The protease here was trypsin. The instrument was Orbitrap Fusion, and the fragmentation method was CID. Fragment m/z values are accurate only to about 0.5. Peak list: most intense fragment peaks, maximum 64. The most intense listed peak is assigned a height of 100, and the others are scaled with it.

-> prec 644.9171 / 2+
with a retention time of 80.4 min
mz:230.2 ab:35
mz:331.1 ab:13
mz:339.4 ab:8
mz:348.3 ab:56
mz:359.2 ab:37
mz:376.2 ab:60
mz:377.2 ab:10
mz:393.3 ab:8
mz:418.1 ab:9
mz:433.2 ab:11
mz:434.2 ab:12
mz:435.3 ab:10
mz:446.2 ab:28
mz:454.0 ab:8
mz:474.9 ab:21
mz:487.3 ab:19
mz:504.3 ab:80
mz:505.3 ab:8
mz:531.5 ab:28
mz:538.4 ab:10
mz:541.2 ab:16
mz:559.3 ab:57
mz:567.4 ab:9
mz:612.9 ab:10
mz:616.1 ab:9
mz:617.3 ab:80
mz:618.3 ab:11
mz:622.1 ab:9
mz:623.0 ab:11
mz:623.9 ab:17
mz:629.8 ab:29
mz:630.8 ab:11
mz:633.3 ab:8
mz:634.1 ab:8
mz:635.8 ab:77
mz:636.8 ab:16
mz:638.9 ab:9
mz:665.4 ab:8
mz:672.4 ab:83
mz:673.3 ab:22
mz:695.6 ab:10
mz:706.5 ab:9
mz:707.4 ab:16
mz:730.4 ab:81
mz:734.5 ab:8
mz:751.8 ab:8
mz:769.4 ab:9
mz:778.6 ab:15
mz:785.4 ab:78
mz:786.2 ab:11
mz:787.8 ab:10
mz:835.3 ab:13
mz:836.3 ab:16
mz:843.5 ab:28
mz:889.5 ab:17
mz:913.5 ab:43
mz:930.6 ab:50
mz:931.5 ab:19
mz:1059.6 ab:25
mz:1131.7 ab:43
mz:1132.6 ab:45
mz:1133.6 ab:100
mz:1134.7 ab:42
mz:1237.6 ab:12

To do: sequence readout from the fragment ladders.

Precursor: m/z 644.9171; charge: 2+; neutral mass: 1287.820 Da.

From the C-terminus, the y series, with water plus one proton (19.018) as its origin:
y1 376.2: +357.2 = K(+229.16)
y2 504.3: +128.1 = Q
y3 617.3: +113.0 = L/I
y4 730.4: +113.1 = L/I
y5 843.5: +113.1 = L/I
y6 930.6: +87.1 = S
What remains between the final y ion and the whole peptide (MH+)? 358.2 = E with the terminal +229.16

b ladder, starting at 1.007 for a proton, read from the N-terminus:
b1 359.2: +358.2 = E with the terminal +229.16
b2 446.2: +87.0 = S
b3 559.3: +113.1 = L/I
b4 672.4: +113.1 = L/I
b5 785.4: +113.0 = L/I
b6 913.5: +128.1 = Q
The whole peptide (MH+ - H2O) lies 357.3 above the last b ion, matching K(+229.16)

Match = [TMT6plex]-ESLLLQK[TMT6plex], mass (calc.) = 1287.817 Da. The steps do not tell L from I, so the letters chosen there are not shown by the ladders.

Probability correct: 99%
Assigned peaks: y1 (376.2), y2 (504.3), y3 (617.3), y4 (730.4), y5 (843.5), y6 (930.6), b1 (359.2), b2 (446.2), b3 (559.3), b4 (672.4), b5 (785.4), b5++ (393.3), b6 (913.5), y2-NH3 (487.3), b3-H2O (541.2), a1 (331.1), a2 (418.1), p-H2O++ (635.8), y1 13C (377.2), y2 13C (505.3), y3 13C (618.3), b4 13C (673.3), y6 13C (931.5)